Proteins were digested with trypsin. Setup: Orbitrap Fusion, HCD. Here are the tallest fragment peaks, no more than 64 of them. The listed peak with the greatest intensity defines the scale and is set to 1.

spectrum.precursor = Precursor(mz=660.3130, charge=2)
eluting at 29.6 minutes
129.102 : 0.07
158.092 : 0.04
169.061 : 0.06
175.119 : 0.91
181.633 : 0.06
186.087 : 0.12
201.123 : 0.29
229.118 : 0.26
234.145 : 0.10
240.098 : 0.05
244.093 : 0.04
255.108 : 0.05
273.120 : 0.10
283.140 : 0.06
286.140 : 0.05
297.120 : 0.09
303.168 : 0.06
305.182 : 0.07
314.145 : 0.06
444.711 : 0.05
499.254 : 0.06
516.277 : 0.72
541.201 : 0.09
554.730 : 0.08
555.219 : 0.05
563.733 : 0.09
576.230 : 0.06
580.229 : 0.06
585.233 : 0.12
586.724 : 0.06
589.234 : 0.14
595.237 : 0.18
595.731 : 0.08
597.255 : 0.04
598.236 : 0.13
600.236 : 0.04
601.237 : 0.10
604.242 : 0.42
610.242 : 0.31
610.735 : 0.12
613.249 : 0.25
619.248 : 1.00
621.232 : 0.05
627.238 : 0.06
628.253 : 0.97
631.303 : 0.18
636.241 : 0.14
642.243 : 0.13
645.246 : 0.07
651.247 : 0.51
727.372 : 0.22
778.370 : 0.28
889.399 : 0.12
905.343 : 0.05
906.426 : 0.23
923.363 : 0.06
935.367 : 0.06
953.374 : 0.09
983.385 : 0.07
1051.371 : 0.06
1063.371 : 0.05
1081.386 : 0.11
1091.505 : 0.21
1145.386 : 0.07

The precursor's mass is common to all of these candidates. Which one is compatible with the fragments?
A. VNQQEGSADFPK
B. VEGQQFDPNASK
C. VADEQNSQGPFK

Answer: B (VEGQQFDPNASK). A count of matched b and y ions gives 0 for A, 9 for B and 1 for C.

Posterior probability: 99%
Annotated peaks:
129.102 → y1-18
201.123 → a2
229.118 → b2
234.145 → y2
255.108 → int NAS-18
273.120 → int NAS
283.140 → int PNA
286.140 → b3
305.182 → y3
314.145 → int GQQ
444.711 → y8-18^2
499.254 → y5-17
516.277 → y5
631.303 → y6
778.370 → y7
889.399 → y8-17
906.426 → y8
1091.505 → y10